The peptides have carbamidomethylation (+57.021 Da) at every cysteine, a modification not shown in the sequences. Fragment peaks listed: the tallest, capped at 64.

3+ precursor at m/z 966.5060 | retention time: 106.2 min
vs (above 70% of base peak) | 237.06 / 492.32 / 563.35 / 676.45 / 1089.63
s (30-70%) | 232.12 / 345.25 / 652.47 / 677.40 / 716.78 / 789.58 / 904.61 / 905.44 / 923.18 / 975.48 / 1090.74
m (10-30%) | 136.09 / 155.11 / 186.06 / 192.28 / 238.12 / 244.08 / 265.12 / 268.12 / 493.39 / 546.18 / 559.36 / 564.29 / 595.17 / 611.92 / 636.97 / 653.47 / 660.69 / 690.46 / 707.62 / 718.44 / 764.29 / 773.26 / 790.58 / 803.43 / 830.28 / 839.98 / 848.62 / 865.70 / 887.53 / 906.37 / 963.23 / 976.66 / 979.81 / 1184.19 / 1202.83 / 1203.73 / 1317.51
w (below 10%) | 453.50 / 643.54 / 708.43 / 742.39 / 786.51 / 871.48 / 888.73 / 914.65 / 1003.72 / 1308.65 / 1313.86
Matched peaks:
m/z 232.12: y_2 +RG
m/z 345.25: y_3 +I
m/z 492.32: y_4 +F
m/z 563.35: y_5 +A
m/z 676.45: y_6 +L
m/z 789.58: y_7 +I
m/z 904.61: y_8 +D
m/z 975.48: y_9 +A
m/z 1089.63: y_10 +N
m/z 1202.83: y_11 +L
m/z 865.70: y_16++
m/z 1317.51: y_25++
m/z 265.12: b_2 +TY
m/z 848.62: b_16++
m/z 887.53: y_8-NH3
m/z 237.06: a_2
m/z 136.09: Y immonium
m/z 493.39: y_4 13C
m/z 564.29: y_5 13C
m/z 677.40: y_6 13C
m/z 790.58: y_7 13C
m/z 888.73: y_8-NH3 13C
m/z 905.44: y_8 13C
m/z 976.66: y_9 13C
m/z 1090.74: y_10 13C
ID: TYPGLPHGMLTVNADQLNADILAFIRG - 0.90
Matched intensity: 60%
Cleavages seen: 12 of 26
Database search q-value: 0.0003
Observed mass: 2896.496 Da

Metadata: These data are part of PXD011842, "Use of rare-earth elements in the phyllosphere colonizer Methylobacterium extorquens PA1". The sample derives from Methylorubrum extorquens PA1. Conditions of this sample: strain: PA1; material: bacterial cells. The protease used was trypsin. Instrument and fragmentation method: Orbitrap Fusion, HCD. MS2 resolution: low (0.5 m/z tolerance).